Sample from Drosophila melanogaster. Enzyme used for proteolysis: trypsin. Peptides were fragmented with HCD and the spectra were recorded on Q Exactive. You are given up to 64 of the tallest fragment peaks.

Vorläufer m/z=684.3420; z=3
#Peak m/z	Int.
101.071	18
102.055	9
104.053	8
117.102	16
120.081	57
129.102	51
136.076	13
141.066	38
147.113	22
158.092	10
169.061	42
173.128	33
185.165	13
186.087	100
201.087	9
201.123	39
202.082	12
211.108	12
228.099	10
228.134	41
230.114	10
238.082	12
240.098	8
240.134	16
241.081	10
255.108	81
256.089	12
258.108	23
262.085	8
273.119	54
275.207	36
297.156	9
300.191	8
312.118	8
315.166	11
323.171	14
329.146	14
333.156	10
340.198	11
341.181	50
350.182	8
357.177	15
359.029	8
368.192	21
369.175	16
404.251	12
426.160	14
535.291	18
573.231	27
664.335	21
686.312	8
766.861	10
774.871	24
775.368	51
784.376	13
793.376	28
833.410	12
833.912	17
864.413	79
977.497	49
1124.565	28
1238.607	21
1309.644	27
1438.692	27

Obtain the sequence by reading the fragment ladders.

Charge 3+ and m/z 684.3420 put the neutral mass of the precursor at 2050.004 Da.

y ladder from the C-terminus, baseline water + proton = 19.018:
y1 147.113: +128.095 = K
y2 275.207: +128.094 = K
y3 404.251: +129.044 = E
y4 535.291: +131.040 = M
y5 664.335: +129.044 = E
y6 793.376: +129.041 = E
y7 864.413: +71.037 = A
y8 977.497: +113.084 = L/I
y9 1124.565: +147.068 = F
y10 1238.607: +114.042 = N
y11 1309.644: +71.037 = A
y12 1438.692: +129.048 = E
Gap from the last y ion to MH+: 612.32 = a gap, left open

b series, N-terminal residue first, counted from a proton (1.007):
b2 186.087: +185.080 = a gap that could be A + N, or G + Q
b3 273.119: +87.032 = S

Given the precursor mass, the b ion at 273.119 and the y ion at 1438.692 break bonds that are 340.21 apart: a gap, left open

From these steps alone: <gap 185.080>S<gap 340.21>EANFLAEEMEKK. Mass does not tell L from I, so L stands for either.

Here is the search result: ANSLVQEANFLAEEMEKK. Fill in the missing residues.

- AN: calculated 185.080, observed 185.080
- LVQ: calculated 340.211, observed 340.21
Total: 2050.004 Da calculated, 2050.004 Da from the precursor.

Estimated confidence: 99%
Peak labels: 186.087 (b2); 255.108 (b3-H2O); 864.413 (y7); 120.081 (immonium F); 273.119 (b3); 129.102 (y1-H2O); 775.368 (y6-H2O); 977.497 (y8); 169.061 (b2-NH3); 228.134 (int VQ); 201.123 (int SL); 275.207 (y2); 173.128 (int SL-CO); 793.376 (y6); 1124.565 (y9); 1438.692 (y12); 1309.644 (y11); 774.871 (y13-H2O++); 258.108 (int QE); 147.113 (y1); 368.192 (b4-H2O); 664.335 (y5); 1238.607 (y10); 535.291 (y4); 101.071 (immonium Q); 833.912 (y14++ M+1); 369.175 (b4-NH3); 357.177 (int VQE); 329.146 (int QEA); 404.251 (y3); 833.410 (y14++); 202.082 (int NS); 315.166 (int NSL); 158.092 (a2); 230.114 (int QE-CO); 333.156 (int ANF); 201.087 (int EA); 102.055 (immonium E); 297.156 (int NSL-H2O); 240.098 (int QE-H2O); 300.191 (int SLV); 104.053 (immonium M)